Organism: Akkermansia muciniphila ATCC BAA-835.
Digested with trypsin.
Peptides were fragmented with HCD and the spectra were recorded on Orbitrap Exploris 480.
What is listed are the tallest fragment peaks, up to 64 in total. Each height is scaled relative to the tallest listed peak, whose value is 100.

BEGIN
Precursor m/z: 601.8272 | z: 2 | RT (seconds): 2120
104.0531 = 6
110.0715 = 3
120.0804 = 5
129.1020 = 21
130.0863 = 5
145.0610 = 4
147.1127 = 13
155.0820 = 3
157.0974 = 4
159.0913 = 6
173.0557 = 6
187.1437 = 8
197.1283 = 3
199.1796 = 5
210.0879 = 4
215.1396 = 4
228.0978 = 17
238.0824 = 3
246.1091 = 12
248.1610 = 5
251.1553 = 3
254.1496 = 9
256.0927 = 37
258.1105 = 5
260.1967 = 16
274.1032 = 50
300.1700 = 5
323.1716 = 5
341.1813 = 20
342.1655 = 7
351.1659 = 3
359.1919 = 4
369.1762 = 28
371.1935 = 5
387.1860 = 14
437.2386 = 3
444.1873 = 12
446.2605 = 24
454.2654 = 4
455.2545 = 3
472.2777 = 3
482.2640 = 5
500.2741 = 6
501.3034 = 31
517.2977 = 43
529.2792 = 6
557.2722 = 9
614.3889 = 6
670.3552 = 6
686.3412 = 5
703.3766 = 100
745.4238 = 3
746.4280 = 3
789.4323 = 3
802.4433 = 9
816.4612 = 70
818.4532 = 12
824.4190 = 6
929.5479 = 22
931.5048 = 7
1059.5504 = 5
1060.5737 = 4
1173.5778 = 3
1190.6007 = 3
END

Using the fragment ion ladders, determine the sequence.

Precursor (2+) at m/z 601.8272: neutral mass 1201.640 Da.

Series: y; read from: C-terminus; start: water plus a proton (19.018):
y1 147.1127: +128.0949 = K
y2 260.1967: +113.0840 = L/I
y(n) 446.2605: +186.0638 = a gap consistent with W, or A + D, or E + G
y(n) 517.2977: +71.0372 = A
y(n) 703.3766: +186.0789 = W
y(n) 816.4612: +113.0846 = L/I
y(n) 929.5479: +113.0867 = L/I
Intact peptide (MH+) less the final y ion: 273.10 = a gap consistent with S + W

In the b series, reading runs from the N-terminus and begins at a proton (1.007):
b2 173.0557: +172.0484 = a gap consistent with D + G
b3 274.1032: +101.0475 = T
b4 387.1860: +113.0828 = L/I
b5 500.2741: +113.0881 = L/I

So far the sequence reads [gap 172.0484]TLLWA[gap 186.0638]LK, with masses in place of the unread parts. Any L could be I.

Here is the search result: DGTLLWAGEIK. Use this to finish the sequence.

172.0484: DG, 172.048 by calculation
186.0638: GE, 186.064 by calculation
Total: 1201.634 Da calculated, 1201.640 Da from the precursor.

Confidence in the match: 0.99
Peak assignments: y1-18 (129.1020), y1-17 (130.0863), a2 (145.0610), y1 (147.1127), immonium W (159.0913), b2 (173.0557), internal-TL-28 (187.1437), internal-TL-18 (197.1283), internal-TL (215.1396), a3 (246.1091), b3-18 (256.0927), internal-AGE (258.1105), y2 (260.1967), b3 (274.1032), internal-LW (300.1700), a4 (359.1919), b4-18 (369.1762), internal-AGEI (371.1935), b4 (387.1860), internal-WAGE (444.1873), y4 (446.2605), a5 (472.2777), b5-18 (482.2640), b5 (500.2741), y5 (517.2977), y6 (703.3766), y7 (816.4612), y8 (929.5479)
Probably mixed in: ISFRELANAGMIPGVTK (3+, m/z 602.00): y2 (248.1610), y5 (501.3034), y6 (614.3889), y7 (745.4238), y8 (802.4433), b8 (931.5048), b10 (1059.5504), b11 (1190.6007)